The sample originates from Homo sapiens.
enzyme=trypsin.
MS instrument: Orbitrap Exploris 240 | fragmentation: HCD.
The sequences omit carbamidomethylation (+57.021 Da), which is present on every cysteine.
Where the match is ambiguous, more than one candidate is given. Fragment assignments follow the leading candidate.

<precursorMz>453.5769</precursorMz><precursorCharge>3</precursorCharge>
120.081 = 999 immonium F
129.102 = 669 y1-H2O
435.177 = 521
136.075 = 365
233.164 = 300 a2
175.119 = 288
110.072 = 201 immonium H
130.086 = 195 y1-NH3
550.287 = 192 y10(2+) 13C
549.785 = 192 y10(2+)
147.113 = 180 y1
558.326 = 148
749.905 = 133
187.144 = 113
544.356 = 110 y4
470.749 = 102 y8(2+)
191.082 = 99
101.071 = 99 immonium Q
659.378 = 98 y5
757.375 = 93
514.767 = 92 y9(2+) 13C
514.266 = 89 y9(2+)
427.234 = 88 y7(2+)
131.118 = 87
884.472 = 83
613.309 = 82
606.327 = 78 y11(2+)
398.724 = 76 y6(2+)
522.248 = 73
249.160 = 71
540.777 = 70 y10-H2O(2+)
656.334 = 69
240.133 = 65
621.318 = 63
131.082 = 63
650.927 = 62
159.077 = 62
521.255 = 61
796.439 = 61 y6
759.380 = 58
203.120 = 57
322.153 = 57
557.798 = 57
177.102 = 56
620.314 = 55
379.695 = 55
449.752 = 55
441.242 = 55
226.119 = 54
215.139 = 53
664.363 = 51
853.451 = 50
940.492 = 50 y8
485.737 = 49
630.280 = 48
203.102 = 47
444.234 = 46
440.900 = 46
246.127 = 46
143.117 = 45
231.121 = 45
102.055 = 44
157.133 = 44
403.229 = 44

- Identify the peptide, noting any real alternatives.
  {"FLASSGHDQRLK": "almost certain"}

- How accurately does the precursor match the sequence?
  That is an error of -1.0 ppm, since the calculated m/z is 453.5774.

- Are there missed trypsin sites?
  n = 1; after R10.